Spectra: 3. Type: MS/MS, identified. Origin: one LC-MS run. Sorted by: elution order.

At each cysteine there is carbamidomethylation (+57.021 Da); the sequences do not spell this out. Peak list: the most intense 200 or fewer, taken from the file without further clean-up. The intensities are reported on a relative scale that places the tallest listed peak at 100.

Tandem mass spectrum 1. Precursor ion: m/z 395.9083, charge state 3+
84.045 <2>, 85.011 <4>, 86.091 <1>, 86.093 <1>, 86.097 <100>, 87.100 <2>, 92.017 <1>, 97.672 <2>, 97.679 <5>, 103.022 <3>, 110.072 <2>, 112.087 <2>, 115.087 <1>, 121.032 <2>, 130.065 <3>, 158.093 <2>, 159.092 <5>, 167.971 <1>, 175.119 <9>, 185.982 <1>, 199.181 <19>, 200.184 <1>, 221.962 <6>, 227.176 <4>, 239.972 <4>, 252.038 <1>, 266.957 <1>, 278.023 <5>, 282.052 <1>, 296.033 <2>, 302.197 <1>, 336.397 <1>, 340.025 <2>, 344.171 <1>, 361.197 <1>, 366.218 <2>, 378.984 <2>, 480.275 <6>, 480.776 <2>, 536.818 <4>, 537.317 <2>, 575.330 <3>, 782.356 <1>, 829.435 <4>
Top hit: ILLDRTLWR, 99%
Peak annotations:
86.10	imm(L/I)
87.10	imm(L/I) isotope
112.09	imm(R-NH3)
158.09	y1-NH3
159.09	imm(W)
175.12	y1
199.18	a2
200.18	a2 isotope
227.18	b2
344.17	y2-NH3
361.20	y2
366.22	y5++
480.28	y7++
480.78	y7++ isotope
536.82	y8++
537.32	y8++ isotope
575.33	y4
829.44	y6-NH3

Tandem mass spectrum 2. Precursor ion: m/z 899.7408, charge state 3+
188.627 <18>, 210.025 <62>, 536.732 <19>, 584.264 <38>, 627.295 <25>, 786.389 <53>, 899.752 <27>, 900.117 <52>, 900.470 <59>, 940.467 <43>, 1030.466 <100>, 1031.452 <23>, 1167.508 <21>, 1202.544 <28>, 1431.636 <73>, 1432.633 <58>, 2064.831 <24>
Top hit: RGTGLWDEDHVNDFDANKYMSAR, 90%
Peak annotations:
584.26	b10++
627.30	y5
786.39	b7
940.47	y8
1030.47	b9
1167.51	b10
1431.64	y12
1432.63	y12 isotope

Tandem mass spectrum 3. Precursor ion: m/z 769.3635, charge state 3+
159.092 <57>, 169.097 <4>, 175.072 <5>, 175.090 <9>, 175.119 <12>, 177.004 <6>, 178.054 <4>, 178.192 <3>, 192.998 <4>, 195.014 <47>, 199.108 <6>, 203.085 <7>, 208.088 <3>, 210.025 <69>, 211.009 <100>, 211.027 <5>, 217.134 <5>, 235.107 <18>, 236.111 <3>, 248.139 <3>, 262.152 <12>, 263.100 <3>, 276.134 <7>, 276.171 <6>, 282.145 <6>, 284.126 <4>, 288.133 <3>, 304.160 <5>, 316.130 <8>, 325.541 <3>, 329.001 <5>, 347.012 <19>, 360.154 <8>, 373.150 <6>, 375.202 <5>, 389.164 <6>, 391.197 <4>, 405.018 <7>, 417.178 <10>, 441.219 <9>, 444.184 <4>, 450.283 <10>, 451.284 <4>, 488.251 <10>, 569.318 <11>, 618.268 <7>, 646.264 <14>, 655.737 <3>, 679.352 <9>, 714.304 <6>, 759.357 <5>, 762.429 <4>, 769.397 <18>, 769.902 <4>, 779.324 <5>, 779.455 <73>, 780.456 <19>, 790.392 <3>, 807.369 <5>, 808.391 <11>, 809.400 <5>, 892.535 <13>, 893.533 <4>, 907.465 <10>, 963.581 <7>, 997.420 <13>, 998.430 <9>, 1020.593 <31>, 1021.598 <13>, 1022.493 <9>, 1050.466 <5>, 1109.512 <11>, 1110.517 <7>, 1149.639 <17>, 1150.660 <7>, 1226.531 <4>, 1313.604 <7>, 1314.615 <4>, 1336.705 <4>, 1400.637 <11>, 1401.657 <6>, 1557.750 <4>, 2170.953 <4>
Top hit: DFKPFDGVSGFSDVENDRFK, 99%
Peak annotations:
217.13	y3-NH3++
235.11	a2
236.11	a2 isotope
263.10	b2
276.17	y2-H2O
391.20	b3
450.28	y3
451.28	y3 isotope
488.25	b4
679.35	y5
790.39	y6-H2O
807.37	b7
808.39	y6
809.40	y6 isotope
907.47	y7
1022.49	y8
1109.51	y9
1110.52	y9 isotope
1313.60	y11
1314.62	y11 isotope
1400.64	y12

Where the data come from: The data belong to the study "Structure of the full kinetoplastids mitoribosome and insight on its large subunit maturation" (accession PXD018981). Species in the dataset: Leishmania tarentolae and Trypanosoma cruzi cruzi. Proteolysis: trypsin. MS instrument: Q Exactive | fragmentation: HCD.